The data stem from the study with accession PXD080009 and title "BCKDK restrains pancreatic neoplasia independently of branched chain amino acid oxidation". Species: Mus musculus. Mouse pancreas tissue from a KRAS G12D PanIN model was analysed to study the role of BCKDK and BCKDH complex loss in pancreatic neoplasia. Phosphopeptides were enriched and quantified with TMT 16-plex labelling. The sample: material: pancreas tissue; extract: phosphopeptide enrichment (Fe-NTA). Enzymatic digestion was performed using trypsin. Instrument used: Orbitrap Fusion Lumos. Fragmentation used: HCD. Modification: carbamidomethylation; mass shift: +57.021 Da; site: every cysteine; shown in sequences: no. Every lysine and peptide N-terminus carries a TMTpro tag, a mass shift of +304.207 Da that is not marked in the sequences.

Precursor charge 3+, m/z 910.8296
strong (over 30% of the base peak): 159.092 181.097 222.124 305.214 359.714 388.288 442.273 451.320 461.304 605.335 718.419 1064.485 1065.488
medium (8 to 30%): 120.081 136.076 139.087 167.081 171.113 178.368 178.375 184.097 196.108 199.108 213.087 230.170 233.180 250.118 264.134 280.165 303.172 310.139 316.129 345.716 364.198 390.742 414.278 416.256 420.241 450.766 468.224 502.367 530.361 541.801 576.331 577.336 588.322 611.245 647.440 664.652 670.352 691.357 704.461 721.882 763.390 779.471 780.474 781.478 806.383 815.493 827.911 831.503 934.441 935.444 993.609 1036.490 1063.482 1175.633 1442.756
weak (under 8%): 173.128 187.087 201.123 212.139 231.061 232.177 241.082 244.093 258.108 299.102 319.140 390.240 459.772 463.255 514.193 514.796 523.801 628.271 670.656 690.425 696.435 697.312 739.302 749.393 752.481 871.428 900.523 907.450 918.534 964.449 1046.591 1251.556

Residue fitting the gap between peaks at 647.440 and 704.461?
A residue mass of 57.021, that of glycine (G), matches the observed gap of 57.021.

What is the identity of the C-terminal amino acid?
It is lysine (K).

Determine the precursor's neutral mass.
The value is 2729.467 Da, the product of (m/z − 1.00728) and 3.

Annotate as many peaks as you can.
y1 +K	451.320
y3 +PV	647.440
y4 +G	704.461
y10	1442.756
y10^2	721.882
b1 +H	442.273
b2 +Y	605.335
b2^2	303.172
b3 +L	718.419
b3^2	359.714
b4 +L	831.503
b4^2	416.256
b5 +S	918.534
b5^2	459.772
b6 +Q	1046.591
b6^2	523.801
b7 +E	1175.633
b7^2	588.322
y5-NH3	815.493
b5-H2O	900.523
b5-H2O^2	450.766
b6-H2O^2	514.796
a1	414.278
a2	577.336
a3	690.425
int(PPD)	310.139
int(YLL)	390.240
int(PDWD)	514.193
int(PPDWD)	611.245
int(PPDWDQ)	739.302
imm(Y)	136.076
imm(W)	159.092
whole tag	305.214

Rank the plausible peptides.
HYLLSQEIPPDWDQGPVK (confident)